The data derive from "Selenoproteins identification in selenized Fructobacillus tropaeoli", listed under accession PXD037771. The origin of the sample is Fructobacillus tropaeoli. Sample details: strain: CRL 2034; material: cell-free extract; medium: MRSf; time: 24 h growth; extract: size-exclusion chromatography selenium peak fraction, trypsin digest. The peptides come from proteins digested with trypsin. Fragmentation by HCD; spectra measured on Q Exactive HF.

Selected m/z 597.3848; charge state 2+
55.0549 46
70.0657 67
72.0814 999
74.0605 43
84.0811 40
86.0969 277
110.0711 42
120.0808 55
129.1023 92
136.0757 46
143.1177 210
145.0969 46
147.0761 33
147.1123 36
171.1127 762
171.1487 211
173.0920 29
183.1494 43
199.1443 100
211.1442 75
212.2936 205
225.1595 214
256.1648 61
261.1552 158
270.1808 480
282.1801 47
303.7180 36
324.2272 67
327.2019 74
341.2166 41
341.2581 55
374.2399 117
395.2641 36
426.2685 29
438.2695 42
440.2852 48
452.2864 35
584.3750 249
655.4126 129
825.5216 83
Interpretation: VAVVGIAPIINK
Confidence: confident
Formula: C56H100N14O14
Intensity explained: 83%
Cleavages seen: 9 of 11
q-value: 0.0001
Neutral mass: 1192.755 Da
Assignments:
55.0549 46 unknown
70.0657 67 imm(P)
72.0814 999 imm(V)
74.0605 43 unknown
84.0811 40 imm(K-NH3)
86.0969 277 imm(L/I)
110.0711 42 unknown
120.0808 55 unknown
129.1023 92 y1-H2O
136.0757 46 unknown
143.1177 210 a2
145.0969 46 unknown
147.0761 33 unknown
147.1123 36 y1
171.1127 762 b2
171.1487 211 internal VV-CO
173.0920 29 unknown
183.1494 43 internal PI-CO
199.1443 100 internal VV
211.1442 75 internal PI
212.2936 205 unknown
225.1595 214 unknown
256.1648 61 internal VVG
261.1552 158 y2
270.1808 480 b3
282.1801 47 internal IAP
303.7180 36 unknown
324.2272 67 internal PII
327.2019 74 internal AVVG
341.2166 41 internal IIN
341.2581 55 unknown
374.2399 117 y3
395.2641 36 internal IAPI
426.2685 29 b5
438.2695 42 internal PIIN
440.2852 48 unknown
452.2864 35 unknown
584.3750 249 y5
655.4126 129 y6
825.5216 83 y8